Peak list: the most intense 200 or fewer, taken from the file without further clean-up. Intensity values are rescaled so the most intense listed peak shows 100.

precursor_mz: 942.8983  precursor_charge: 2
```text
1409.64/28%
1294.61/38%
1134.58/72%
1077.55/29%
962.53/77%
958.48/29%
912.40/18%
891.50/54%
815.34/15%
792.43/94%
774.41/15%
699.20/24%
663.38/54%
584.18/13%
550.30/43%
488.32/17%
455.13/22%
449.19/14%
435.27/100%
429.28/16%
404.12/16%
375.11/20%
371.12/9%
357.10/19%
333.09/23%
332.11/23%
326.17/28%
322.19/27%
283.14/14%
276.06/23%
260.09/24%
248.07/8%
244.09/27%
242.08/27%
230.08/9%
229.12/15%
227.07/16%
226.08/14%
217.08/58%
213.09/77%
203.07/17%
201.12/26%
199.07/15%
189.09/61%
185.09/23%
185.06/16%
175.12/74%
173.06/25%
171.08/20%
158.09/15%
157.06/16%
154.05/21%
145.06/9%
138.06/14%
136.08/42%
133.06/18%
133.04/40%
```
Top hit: SEDGSDC[+57.0215]GDAVELDLFR
Chance of being right: 0.99
Calculated mass: 1883.7843 Da
Error: -1.2 ppm
Explained intensity: 71%
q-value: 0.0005
Neutral mass: 1883.782 Da
Order not shown by the fragments: S1-E2, G4-S5
Peak labels: y1 = 175.12, y2 = 322.19, y3 = 435.27, y4 = 550.30, y5 = 663.38, y6 = 792.43, y7 = 891.50, y8 = 962.53, y9 = 1077.55, y10 = 1134.58, y11 = 1294.61, y12 = 1409.64, b2 = 217.08, b3 = 332.11, y1-NH3 = 158.09, y6-H2O = 774.41, b2-H2O = 199.07, b4-H2O = 371.12, a2 = 189.09, GS internal = 145.06, DG internal = 173.06, SD-H2O internal = 185.06, VE-CO internal = 201.12, SD internal = 203.07, VE internal = 229.12, DGS-H2O internal = 242.08, GDA internal = 244.09, DC[+57.0215]-CO internal = 248.07, DGS internal = 260.09, DC[+57.0215] internal = 276.06, DC[+57.0215]G internal = 333.09, DGSD internal = 375.11, C[+57.0215]GDA internal = 404.12, C(cam) immonium = 133.04

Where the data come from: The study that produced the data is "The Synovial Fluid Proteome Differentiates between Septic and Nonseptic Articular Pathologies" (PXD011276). In terms of species, the sample is from Equus caballus. The sample: material: synovial fluid; health: healthy; collection: post mortem, abattoir; extract: ProteoMiner low-abundance protein enrichment, on-bead tryptic digest. For digestion, trypsin was used. The measurements were made on Q Exactive.